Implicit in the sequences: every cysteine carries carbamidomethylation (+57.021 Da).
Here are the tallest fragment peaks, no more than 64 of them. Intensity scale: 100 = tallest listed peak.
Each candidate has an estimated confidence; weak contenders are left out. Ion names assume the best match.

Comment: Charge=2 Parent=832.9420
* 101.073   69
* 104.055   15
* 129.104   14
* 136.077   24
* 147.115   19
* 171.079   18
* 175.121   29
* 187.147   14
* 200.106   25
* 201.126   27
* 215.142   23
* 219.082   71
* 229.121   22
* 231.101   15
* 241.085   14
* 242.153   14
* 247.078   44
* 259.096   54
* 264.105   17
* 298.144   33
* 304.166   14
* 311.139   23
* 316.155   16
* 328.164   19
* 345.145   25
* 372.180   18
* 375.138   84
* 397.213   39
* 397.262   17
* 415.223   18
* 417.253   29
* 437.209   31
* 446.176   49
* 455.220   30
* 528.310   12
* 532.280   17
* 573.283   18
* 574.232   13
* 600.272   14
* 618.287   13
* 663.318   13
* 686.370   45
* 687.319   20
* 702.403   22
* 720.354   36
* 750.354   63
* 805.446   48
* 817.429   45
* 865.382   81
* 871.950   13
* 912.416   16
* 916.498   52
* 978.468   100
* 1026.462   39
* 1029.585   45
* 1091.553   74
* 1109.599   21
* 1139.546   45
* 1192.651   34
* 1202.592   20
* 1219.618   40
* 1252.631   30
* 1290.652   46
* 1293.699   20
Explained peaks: y1-18 = 129.104, Imm-Y = 136.077, y1 = 147.115, a2 = 231.101, b2-18 = 241.085, b2 = 259.096, b3 = 372.180, y3 = 397.262, b4-18 = 455.220, b5-18 = 618.287, y6 = 702.403, y7 = 817.429, y8 = 916.498, y9 = 1029.585, y10 = 1192.651, y11 = 1293.699
Putative IDs:
1) EELTYLVDFSAHLK | 99%
Chemical formula: C77H117N17O24
Monoisotopic mass: 1663.8457 Da
Error: +14.2 ppm
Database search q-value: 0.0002
Protein match: Ornithine carbamoyltransferase (argF, A0AAW9K323)
Protein's organism: Carnobacterium maltaromaticum
Another precursor seems to contribute: DMQAQLLDSMDLER/2 at m/z 832.89, with y1 = 175.121, b2 = 247.078, y2 = 304.166, b3 = 375.138, y3 = 417.253, b4 = 446.176, y4 = 532.280, b5 = 574.232, y5 = 663.318, b6 = 687.319, y6 = 750.354, y7 = 865.382, y8 = 978.468, y9 = 1091.553, y10 = 1219.618, y11 = 1290.652

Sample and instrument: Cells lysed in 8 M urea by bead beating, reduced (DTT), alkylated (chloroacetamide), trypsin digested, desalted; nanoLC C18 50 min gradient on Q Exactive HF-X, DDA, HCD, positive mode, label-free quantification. Conditions of this sample: material: bacterial cells; medium: meat simulation medium; time: exponential growth phase. Proteins were subjected to digestion with trypsin. The fragmentation method was HCD, and the measurements were made on Q Exactive HF-X.